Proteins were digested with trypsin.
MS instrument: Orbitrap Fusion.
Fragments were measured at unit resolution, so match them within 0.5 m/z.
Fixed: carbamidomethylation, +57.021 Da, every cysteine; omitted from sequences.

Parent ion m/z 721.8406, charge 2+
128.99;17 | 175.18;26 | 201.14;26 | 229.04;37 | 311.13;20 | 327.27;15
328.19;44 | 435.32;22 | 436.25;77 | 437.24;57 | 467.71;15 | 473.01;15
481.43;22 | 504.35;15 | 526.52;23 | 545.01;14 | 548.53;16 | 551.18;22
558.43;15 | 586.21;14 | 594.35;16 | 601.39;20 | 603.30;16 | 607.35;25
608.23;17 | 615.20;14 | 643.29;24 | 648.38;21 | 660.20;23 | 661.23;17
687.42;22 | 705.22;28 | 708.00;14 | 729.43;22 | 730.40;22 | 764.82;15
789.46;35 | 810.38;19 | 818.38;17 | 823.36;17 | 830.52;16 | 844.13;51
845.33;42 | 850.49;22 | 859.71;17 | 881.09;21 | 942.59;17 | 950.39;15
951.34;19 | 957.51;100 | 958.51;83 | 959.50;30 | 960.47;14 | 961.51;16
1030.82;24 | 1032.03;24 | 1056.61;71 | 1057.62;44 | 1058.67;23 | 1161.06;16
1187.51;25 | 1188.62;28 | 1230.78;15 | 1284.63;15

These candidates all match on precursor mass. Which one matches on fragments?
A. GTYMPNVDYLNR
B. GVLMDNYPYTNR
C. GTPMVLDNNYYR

Result: C, GTPMVLDNNYYR.

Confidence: 99%
Peak labels: 175.18 -> y1, 594.35 -> y9²⁺, 615.20 -> y4, 729.43 -> y5, 810.38 -> b8-H2O, 942.59 -> b9, 957.51 -> y7, 1056.61 -> y8, 1057.62 -> y8 M+1, 1187.51 -> y9, 1284.63 -> y10